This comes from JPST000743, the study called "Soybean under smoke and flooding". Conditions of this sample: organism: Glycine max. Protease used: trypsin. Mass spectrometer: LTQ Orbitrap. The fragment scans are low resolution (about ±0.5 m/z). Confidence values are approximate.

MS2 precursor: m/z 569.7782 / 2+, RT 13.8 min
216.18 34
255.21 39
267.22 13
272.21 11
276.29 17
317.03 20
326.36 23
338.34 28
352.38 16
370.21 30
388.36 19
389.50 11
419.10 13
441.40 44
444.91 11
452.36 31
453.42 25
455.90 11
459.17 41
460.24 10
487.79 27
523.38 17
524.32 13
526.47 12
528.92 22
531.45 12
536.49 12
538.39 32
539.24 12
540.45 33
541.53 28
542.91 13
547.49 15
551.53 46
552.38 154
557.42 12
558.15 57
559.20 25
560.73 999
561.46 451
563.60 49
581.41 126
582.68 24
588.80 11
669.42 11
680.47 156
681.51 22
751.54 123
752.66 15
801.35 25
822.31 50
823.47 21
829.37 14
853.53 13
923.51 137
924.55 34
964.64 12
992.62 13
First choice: TNTAAVENYR
Confidence: very high, 99%
Mods: none | Precursor error: +0.3 ppm | Cleavages seen: 6 of 9 | Measured neutral mass: 1137.542 Da
Matched peaks: 216.18 [b2], 338.34 [y2], 370.21 [b4-18], 441.40 [b5-18], 452.36 [y3], 459.17 [b5], 460.24 [b5 13C], 540.45 [b6-18], 560.73 [precursor-18^2+], 581.41 [y4], 680.47 [y5], 681.51 [y5 13C], 751.54 [y6], 752.66 [y6 13C], 801.35 [b8], 923.51 [y8], 924.55 [y8 13C]